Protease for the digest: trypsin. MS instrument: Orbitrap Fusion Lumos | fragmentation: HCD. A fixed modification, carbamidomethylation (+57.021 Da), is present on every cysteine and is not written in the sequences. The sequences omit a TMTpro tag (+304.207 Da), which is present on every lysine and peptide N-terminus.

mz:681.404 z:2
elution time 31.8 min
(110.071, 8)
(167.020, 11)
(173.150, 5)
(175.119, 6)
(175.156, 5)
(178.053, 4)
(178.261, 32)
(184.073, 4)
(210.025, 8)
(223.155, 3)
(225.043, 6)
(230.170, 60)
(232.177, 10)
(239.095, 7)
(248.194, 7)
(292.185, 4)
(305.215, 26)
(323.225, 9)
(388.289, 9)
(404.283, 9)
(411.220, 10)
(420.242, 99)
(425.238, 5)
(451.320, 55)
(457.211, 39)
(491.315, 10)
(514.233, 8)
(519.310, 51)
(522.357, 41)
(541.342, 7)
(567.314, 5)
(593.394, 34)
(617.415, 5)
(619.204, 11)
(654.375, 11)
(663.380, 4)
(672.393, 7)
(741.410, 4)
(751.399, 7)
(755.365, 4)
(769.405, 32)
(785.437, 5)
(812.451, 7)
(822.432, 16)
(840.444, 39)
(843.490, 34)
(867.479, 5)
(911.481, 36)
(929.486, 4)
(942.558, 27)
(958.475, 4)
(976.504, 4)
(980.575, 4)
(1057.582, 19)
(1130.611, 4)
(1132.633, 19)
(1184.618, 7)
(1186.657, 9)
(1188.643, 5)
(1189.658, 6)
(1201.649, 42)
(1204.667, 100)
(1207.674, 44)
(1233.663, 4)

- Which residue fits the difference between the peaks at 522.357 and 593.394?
  That is a gap of 71.037, so it matches alanine (A) (residue mass 71.037).

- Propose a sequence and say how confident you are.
  DVYSAAK (very high, 99%)

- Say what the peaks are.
  305.215 is cleaved tag, 420.242 is b(1), 451.320 is y(1), 491.315 is a(2), 519.310 is b(2), 522.357 is y(2), 593.394 is y(3), 654.375 is a(3), 672.393 is p-H2O++, 741.410 is a(4), 751.399 is b(4)-H2O, 769.405 is b(4), 812.451 is a(5), 822.432 is b(5)-H2O, 840.444 is b(5), 843.490 is y(5), 911.481 is b(6), 942.558 is y(6)